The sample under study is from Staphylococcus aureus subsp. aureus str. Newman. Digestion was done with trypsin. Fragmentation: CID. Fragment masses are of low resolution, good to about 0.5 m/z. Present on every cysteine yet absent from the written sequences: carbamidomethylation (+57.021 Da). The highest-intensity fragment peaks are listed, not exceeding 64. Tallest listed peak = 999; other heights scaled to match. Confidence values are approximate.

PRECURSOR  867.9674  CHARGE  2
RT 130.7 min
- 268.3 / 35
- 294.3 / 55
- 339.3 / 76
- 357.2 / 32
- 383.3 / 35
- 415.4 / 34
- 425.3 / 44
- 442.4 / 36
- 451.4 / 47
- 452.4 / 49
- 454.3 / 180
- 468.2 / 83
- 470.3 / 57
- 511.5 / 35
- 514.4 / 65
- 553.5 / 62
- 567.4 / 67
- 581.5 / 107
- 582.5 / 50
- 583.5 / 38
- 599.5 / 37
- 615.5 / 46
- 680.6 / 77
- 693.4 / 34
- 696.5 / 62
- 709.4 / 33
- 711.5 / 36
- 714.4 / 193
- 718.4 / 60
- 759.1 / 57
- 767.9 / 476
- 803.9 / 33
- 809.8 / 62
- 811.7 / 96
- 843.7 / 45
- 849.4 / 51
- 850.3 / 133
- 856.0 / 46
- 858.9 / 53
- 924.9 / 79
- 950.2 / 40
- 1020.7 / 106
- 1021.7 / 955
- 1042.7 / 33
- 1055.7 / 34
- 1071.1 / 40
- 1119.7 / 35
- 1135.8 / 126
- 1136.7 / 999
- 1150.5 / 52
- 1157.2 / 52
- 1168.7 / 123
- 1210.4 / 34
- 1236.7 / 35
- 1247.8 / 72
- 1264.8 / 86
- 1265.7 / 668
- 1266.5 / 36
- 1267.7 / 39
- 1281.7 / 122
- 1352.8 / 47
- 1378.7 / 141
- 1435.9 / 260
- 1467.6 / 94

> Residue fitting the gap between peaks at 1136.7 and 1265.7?
Difference 129.0, in line with glutamate (E) (residue mass 129.0).

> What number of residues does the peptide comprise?
Its length is 16 residues.

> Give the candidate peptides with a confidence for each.
1) LSVGLEDPDELIADIK[Label:13C(6)15N(2)] (99%)

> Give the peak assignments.
  1136.7 y10
  1021.7 y9
  1265.7 y11
  767.9 y14^2
  1435.9 y13
  714.4 b7
  454.3 y4
  1378.7 y12
  1168.7 b11
  1281.7 b12
  581.5 b6-H2O
  811.7 y15^2 or b8
  1467.6 b14
  680.6 y6
  339.3 b4-H2O
  1247.8 y11-H2O
  567.4 y5
  696.5 b7-H2O
  809.8 y7
  470.3 b5
  582.5 b6-H2O+i
  452.4 b5-H2O
  1352.8 b13
  599.5 b6
  442.4 a5
  383.3 y3
  1119.7 y10-NH3
  268.3 y2
  511.5 y9^2
  1055.7 b10
  357.2 b4

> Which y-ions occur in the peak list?
y2, y3, y4, y5, y6, y7, y9, y10, y11, y12, y13 and y14.

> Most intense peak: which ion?
The m/z 1136.7 peak is y10, meaning the last 10 residues (DPDELIADIK), charge 1+.

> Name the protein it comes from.
cysteine-S-conjugate beta-lyase (NWMN_0350, A0A0H3K6W7), residues 354 to 369.

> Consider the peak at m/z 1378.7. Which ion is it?
The signal at m/z 1378.7 corresponds to y12, namely the last 12 residues (LEDPDELIADIK), charge 1+.